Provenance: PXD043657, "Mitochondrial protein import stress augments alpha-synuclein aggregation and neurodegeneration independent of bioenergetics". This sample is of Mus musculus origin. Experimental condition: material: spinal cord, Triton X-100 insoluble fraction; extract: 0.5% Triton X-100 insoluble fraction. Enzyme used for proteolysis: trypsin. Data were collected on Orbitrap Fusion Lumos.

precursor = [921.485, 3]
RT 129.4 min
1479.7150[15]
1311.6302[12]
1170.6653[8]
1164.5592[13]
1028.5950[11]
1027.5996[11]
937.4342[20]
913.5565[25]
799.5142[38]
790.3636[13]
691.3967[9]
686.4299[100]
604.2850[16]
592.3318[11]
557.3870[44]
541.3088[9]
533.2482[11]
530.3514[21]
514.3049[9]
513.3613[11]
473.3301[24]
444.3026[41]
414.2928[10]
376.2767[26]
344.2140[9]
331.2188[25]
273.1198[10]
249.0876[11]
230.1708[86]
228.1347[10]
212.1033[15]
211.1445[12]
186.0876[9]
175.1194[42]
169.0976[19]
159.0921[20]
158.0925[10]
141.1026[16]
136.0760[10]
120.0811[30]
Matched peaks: y1 +R at 175.1194, y4 +GWD at 533.2482, y5 +A at 604.2850, y6 +W at 790.3636, y7 +F at 937.4342, y9 +NL at 1164.5592, y10 +F at 1311.6302, y12 +PA at 1479.7150, b1 +[TMT6plex]-T at 331.2188, b2 +L at 444.3026, b3 +L at 557.3870, b4 +E at 686.4299, b5 +L at 799.5142, b6 +N at 913.5565, b7 +N at 1027.5996, y1-NH3 at 158.0925, y2-NH3 at 273.1198, internal PA-CO at 141.1026, internal PA at 169.0976, internal NA at 186.0876, internal NP at 212.1033, internal LN at 228.1347, immonium F at 120.0811, immonium W at 159.0921, tag ion at 230.1708, b7 isotope at 1028.5950
Sequences that fit:
- [TMT6plex]-TLLELNNAANPAFNLFWAGWDR | 0.99
PTMs: a TMT 6/10/11-plex tag on the N-terminus
Molecular formula: C126[13C]4H189N32[15N]O34
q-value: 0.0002
Protein's organism: Achromobacter lyticus
Measured neutral mass: 2761.433 Da
Termini: one end was not made by the enzyme